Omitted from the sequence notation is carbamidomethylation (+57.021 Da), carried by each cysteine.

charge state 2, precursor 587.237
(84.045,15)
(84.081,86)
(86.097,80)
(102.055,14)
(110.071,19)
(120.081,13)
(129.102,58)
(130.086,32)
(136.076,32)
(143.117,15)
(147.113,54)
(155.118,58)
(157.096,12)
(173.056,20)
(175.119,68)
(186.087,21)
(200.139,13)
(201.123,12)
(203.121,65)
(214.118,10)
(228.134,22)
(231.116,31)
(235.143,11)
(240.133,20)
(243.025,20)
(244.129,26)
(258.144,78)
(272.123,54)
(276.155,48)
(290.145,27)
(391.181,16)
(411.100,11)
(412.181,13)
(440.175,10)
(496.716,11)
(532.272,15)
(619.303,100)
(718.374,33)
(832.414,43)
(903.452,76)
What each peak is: 147.11 [y_1] | 276.16 [y_2] | 391.18 [y_3] | 231.12 [b_2] | 129.10 [y_1-18] | 130.09 [y_1-17] | 258.14 [y_2-18] | 203.12 [a_2] | 84.05 [imm E-18] | 84.08 [imm K-17] | 86.10 [imm L/I] | 102.06 [imm E]
Top hit: VMIGESIDEK plus an iron(III) ion in place of three protons (+52.911 Da), site not determined (about even)
Observed mass: 1172.459 Da

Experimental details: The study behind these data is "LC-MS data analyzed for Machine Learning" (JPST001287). Species sampled: Mus musculus. Sample details: strain: C57BL/6; material: liver; health: healthy adult male; extract: tryptic and Lys-C peptides. The peptides result from digestion with trypsin. Spectra were acquired on Q Exactive.